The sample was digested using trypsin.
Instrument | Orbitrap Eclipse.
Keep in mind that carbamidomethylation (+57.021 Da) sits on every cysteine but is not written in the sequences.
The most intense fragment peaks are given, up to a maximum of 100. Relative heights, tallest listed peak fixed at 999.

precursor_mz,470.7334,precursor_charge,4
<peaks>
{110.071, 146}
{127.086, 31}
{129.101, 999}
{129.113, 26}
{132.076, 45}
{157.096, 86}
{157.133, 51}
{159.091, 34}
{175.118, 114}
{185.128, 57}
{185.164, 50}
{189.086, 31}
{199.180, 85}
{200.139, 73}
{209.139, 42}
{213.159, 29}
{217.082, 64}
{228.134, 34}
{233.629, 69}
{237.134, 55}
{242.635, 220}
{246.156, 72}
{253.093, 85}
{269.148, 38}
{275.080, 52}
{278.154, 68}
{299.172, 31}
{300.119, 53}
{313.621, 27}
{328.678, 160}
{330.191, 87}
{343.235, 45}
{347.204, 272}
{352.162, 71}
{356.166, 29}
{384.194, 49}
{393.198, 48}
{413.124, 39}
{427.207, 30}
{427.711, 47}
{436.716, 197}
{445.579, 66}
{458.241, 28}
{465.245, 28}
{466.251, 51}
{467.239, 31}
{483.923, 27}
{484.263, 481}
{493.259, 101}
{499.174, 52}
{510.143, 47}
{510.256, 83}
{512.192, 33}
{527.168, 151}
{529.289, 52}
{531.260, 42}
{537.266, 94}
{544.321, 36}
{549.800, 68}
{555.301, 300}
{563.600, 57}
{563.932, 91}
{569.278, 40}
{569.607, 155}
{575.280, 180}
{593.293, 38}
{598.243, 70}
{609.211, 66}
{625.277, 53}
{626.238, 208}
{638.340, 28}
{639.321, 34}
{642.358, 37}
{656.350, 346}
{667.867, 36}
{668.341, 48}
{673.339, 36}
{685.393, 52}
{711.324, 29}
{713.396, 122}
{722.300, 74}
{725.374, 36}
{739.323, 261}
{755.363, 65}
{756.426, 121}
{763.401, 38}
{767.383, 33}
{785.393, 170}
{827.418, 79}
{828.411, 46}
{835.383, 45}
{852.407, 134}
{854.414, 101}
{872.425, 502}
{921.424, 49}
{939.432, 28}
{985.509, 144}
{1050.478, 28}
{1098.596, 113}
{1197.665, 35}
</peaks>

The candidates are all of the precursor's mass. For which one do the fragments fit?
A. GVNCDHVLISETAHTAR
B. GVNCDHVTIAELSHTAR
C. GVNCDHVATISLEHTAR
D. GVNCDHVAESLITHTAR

Choice A (GVNCDHVLISETAHTAR). The b and y ions that match come to 26 for A, 16 for B, 16 for C and 16 for D.

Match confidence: near certain, 99%
Explained peaks:
  110.071 imm H
  129.101 a2
  129.113 imm R
  157.096 b2
  175.118 y1
  185.164 int VL-CO
  189.086 int SE-CO
  209.139 int HV-CO
  213.159 int VL
  217.082 int SE
  233.629 y4-H2O++
  237.134 int HV
  242.635 y4++
  246.156 y2
  253.093 int DH
  269.148 y5-H2O++
  275.080 int NC
  278.154 y5++
  328.678 y6++
  347.204 y3
  352.162 int DHV
  384.194 y7-H2O++
  393.198 y7++
  413.124 int CDH
  427.711 y8-H2O++
  436.716 y8++
  445.579 y12+++
  465.245 int DHVL
  466.251 y4-H2O
  467.239 y4-NH3
  483.923 y13+++
  484.263 y4
  493.259 y9++
  512.192 int CDHV
  527.168 int NCDH
  537.266 y14+++
  549.800 y10++
  555.301 y5
  569.278 b16+++
  575.280 y15+++
  638.340 y6-H2O
  639.321 y6-NH3
  656.350 y6
  667.867 y12++
  725.374 y13++
  767.383 y7-H2O
  785.393 y7
  854.414 y8-H2O
  872.425 y8
  985.509 y9
  1098.596 y10
  1197.665 y11